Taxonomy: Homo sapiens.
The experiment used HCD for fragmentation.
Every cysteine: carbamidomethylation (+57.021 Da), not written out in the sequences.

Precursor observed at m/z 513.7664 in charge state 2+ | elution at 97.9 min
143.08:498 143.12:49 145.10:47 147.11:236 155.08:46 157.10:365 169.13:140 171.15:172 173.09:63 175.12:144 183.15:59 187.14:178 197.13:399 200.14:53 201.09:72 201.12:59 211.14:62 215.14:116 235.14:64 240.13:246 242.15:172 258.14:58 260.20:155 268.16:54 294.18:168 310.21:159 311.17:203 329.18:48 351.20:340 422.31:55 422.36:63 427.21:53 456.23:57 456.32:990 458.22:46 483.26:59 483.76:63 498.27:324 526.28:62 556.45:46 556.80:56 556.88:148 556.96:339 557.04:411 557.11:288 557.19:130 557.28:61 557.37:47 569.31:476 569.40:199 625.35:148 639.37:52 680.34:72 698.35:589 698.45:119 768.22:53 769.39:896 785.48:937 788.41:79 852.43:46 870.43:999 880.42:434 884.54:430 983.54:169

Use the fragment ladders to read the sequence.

Precursor record: m/z 513.7664 | charge 2+ | neutral mass 1025.518 Da.

y ions in order from the C-terminus, measured from water plus a proton (19.018):
y1 147.11: +128.09 = K
y2 294.18: +147.07 = F
y3 351.20: +57.02 = G
y4 498.27: +147.07 = F
y5 569.31: +71.04 = A
y6 698.35: +129.04 = E
y7 769.39: +71.04 = A
y8 870.43: +101.04 = T
Interval from the last y ion to the full peptide (MH+): 156.10 = a gap that may be R, or G + V (this step gives no order)

b fragments, read from the N-terminus, starting with one proton (1.007):
b? 157.10: +156.09 = a gap that may be R, or G + V (this step gives no order)
b? 258.14: +101.04 = T
b? 329.18: +71.04 = A
b? 458.22: +129.04 = E
b? 880.42: +422.20 = a gap, left open
The last b ion falls 128.09 short of MH+ minus water, which corresponds to K

Reading, N- to C-terminus: [156.09 Da]TAEAFGFK (unresolved stretches are given as masses).

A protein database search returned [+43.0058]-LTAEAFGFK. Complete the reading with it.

- [+43.0058]-L: calculated 156.090, observed 156.09
The whole peptide comes to 1025.518 Da, against 1025.518 measured.

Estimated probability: 99%
Marked peaks:
870.43 y8
769.39 y7
698.35 y6
569.31 y5
880.42 b8
157.10 b1
351.20 y3
498.27 y4
240.13 b2-H2O
147.11 y1
311.17 b3-H2O
294.18 y2
201.09 internal AE
680.34 y6-H2O
173.09 internal TA
258.14 b2
329.18 b3
145.10 internal TA-CO
852.43 y8-H2O
458.22 b4
155.08 internal TA-H2O